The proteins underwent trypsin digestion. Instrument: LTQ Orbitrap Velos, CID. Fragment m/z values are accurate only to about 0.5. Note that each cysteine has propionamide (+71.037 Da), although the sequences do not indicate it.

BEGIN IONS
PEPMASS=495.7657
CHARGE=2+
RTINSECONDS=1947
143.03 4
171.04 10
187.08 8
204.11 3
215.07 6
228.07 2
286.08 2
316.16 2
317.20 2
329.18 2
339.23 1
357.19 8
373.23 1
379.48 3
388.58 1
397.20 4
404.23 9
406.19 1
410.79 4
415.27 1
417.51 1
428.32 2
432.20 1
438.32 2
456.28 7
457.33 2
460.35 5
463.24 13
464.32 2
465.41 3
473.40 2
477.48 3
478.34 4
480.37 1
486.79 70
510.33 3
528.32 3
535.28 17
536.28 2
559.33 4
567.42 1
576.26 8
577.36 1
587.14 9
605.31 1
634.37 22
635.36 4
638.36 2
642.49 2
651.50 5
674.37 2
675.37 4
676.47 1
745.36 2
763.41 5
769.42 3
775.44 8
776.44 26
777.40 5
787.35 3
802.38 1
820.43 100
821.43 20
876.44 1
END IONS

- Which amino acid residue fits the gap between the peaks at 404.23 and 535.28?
  The two peaks differ by 131.05; this matches methionine (M), residue mass 131.04.

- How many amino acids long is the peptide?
  10 residues in total.

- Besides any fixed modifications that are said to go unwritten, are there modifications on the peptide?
  No modification to report.

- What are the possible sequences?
  AVGEVMSIGK
Assignment confidence: 0.99

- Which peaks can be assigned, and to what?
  {"204.11": "y2", "404.23": "y4", "535.28": "y5", "634.37": "y6", "763.41": "y7", "820.43": "y8", "410.79": "y8++", "460.35": "y9++", "171.04": "b2", "357.19": "b4", "456.28": "b5", "587.14": "b6", "787.35": "b8", "187.08": "y2-NH3", "745.36": "y7-H2O", "438.32": "b5-H2O", "769.42": "b8-H2O", "428.32": "a5", "559.33": "a6", "486.79": "p-H2O++", "457.33": "b5 M+1", "536.28": "y5 M+1", "635.36": "y6 M+1", "821.43": "y8 M+1"}

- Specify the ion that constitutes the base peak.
  The identity of the m/z 820.43 peak is y8: the last 8 residues (GEVMSIGK), charge 1+.

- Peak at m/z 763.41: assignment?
  m/z 763.41 is due to y7, that is, the last 7 residues (EVMSIGK), charge 1+.

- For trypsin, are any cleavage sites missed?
  Zero missed sites.